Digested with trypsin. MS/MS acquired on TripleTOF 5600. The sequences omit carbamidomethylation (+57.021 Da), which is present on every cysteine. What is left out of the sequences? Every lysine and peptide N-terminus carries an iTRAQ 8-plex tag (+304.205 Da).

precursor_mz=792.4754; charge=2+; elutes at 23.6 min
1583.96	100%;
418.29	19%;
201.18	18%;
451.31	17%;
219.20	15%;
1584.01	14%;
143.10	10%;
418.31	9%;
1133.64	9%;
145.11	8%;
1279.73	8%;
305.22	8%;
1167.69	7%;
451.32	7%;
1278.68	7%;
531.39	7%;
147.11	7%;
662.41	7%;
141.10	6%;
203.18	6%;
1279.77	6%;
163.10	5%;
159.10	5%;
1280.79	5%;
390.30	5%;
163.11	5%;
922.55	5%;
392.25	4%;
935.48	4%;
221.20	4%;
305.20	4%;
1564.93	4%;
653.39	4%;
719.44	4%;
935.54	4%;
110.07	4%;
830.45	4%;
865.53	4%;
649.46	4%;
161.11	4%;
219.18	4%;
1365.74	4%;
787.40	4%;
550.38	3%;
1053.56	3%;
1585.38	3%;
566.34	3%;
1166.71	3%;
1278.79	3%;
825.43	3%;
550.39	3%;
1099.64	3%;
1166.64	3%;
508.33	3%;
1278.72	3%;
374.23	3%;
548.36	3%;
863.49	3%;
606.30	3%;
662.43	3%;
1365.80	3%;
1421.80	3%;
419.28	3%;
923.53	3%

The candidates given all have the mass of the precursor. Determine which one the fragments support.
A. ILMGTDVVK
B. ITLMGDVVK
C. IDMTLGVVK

Candidate A. b and y ions that find a matching peak: 10 for A, 5 for B and 5 for C.

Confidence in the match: 0.99
Peak assignments: 451.32: y1, 550.39: y2, 649.46: y3, 865.53: y5, 922.55: y6, 418.29: b1, 531.39: b2, 662.41: b3, 719.44: b4, 1133.64: b8, 374.23: y4-NH3++, 390.30: a1, 1583.96: precursor